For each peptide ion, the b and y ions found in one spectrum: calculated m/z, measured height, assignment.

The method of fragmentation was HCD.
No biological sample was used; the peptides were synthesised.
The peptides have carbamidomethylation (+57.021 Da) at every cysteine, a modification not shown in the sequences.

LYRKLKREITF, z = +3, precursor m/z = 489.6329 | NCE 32
Masse 166.086, Int. 100 <y1+>
Masse 267.134, Int. 22 <y2+>
Masse 277.155, Int. 8 <b2+>
Masse 337.721, Int. 7 <b5++>
Masse 401.769, Int. 4 <b6++>
Masse 433.256, Int. 7 <b3+>
Masse 479.819, Int. 9 <b7++>
Masse 544.340, Int. 52 <b8++>
Masse 561.351, Int. 6 <b4+>
Masse 595.872, Int. 8 <y9++>
Masse 600.882, Int. 35 <b9++>
Masse 651.406, Int. 41 <b10++>
Masse 665.362, Int. 5 <y5+>
Masse 677.404, Int. 46 <y10++>
Masse 793.457, Int. 8 <y6+>

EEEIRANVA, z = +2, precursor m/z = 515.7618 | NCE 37
Masse 189.123, Int. 21 <y2+>
Masse 259.092, Int. 19 <b2+>
Masse 303.166, Int. 1 <y3+>
Masse 388.135, Int. 5 <b3+>
Masse 421.704, Int. 2 <b7++>
Masse 451.241, Int. 1 <y8++>
Masse 501.219, Int. 1 <b4+>
Masse 530.305, Int. 49 <y5+>
Masse 643.389, Int. 56 <y6+>
Masse 657.320, Int. 7 <b5+>
Masse 728.357, Int. 8 <b6+>
Masse 772.431, Int. 100 <y7+>
Masse 842.400, Int. 59 <b7+>
Masse 901.474, Int. 14 <y8+>
Masse 941.469, Int. 2 <b8+>

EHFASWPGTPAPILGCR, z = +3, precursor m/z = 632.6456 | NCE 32
Masse 175.119, Int. 5 <y1+>
Masse 243.111, Int. 1 <b4++>
Masse 253.131, Int. 1 <y4++>
Masse 267.109, Int. 20 <b2+>
Masse 358.200, Int. 49 <y6++>
Masse 379.666, Int. 1 <b6++>
Masse 392.171, Int. 17 <y3+>
Masse 393.718, Int. 2 <y7++>
Masse 414.177, Int. 16 <b3+>
Masse 428.193, Int. 2 <b7++>
Masse 442.245, Int. 12 <y8++>
Masse 456.704, Int. 1 <b8++>
Masse 485.214, Int. 11 <b4+>
Masse 492.768, Int. 2 <y9++>
Masse 505.255, Int. 34 <y4+>
Masse 507.227, Int. 2 <b9++>
Masse 569.805, Int. 1 <y11++>
Masse 572.246, Int. 11 <b5+>
Masse 618.339, Int. 12 <y5+>
Masse 715.392, Int. 100 <y6+>
Masse 758.326, Int. 27 <b6+>
Masse 786.429, Int. 18 <y7+>
Masse 855.378, Int. 1 <b7+>
Masse 883.482, Int. 78 <y8+>
Masse 912.400, Int. 8 <b8+>
Masse 984.530, Int. 2 <y9+>
Masse 1013.448, Int. 4 <b9+>
Masse 1041.551, Int. 4 <y10+>
Masse 1138.604, Int. 1 <y11+>
Masse 1181.537, Int. 1 <b11+>

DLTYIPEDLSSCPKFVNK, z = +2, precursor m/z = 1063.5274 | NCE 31
Masse 147.113, Int. 4 <y1+>
Masse 229.118, Int. 14 <b2+>
Masse 261.156, Int. 9 <y2+>
Masse 330.166, Int. 44 <b3+>
Masse 360.224, Int. 3 <y3+>
Masse 493.229, Int. 18 <b4+>
Masse 507.293, Int. 7 <y4+>
Masse 606.313, Int. 4 <b5+>
Masse 732.440, Int. 24 <y6+>
Masse 760.874, Int. 32 <y13++>
Masse 817.416, Int. 6 <y14++>
Masse 892.471, Int. 8 <y7+>
Masse 979.503, Int. 7 <y8+>
Masse 1066.535, Int. 9 <y9+>
Masse 1179.619, Int. 10 <y10+>
Masse 1294.646, Int. 7 <y11+>
Masse 1423.689, Int. 4 <y12+>
Masse 1520.741, Int. 100 <y13+>
Masse 1633.825, Int. 6 <y14+>